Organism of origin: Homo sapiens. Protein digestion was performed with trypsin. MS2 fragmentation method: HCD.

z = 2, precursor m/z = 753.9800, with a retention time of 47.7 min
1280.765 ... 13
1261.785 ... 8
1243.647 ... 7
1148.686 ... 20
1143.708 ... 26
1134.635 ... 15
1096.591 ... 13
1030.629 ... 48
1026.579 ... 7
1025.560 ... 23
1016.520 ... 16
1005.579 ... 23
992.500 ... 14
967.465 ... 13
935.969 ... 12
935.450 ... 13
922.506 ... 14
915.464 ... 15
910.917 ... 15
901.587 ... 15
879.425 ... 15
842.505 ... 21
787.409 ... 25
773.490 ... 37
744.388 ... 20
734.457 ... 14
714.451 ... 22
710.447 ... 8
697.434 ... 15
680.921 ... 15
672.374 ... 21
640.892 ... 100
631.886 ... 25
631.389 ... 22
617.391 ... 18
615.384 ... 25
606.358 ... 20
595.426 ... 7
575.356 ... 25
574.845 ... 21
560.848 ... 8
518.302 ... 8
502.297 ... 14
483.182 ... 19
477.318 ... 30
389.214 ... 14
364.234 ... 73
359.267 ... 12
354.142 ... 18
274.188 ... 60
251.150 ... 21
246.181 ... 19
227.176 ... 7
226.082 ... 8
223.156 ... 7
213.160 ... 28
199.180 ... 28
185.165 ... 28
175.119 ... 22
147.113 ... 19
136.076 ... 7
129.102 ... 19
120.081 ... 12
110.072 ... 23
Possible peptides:
- IIHLEKPFAVLVK (0.90)
Modified residues: none
Chemical formula: C74H123N17O16
Theoretical neutral mass: 1505.9334 Da
Explained intensity: 55%
Protein match: Chromosome transmission fidelity protein 8 homolog (CHTF8, P0CG13)
Protein positions: 63-75
Order not shown by the fragments: P7-V10
Assigned peaks: [(110.072, "imm. H"), (120.081, "imm. F"), (129.102, "y1-H2O"), (147.113, "y1"), (185.165, "internal VL-CO"), (199.180, "a2"), (213.160, "internal VL"), (223.156, "internal IH-CO"), (227.176, "b2"), (246.181, "y2"), (251.150, "internal IH"), (359.267, "y3"), (364.234, "b3"), (477.318, "b4"), (574.845, "b10++"), (606.358, "b5"), (631.389, "b11++"), (631.886, "y11-H2O++"), (640.892, "y11++"), (680.921, "b12++"), (697.434, "y12++"), (734.457, "b6"), (773.490, "y7"), (901.587, "y8"), (1030.629, "y9"), (1143.708, "y10"), (1148.686, "b10"), (1261.785, "b11"), (1280.765, "y11")]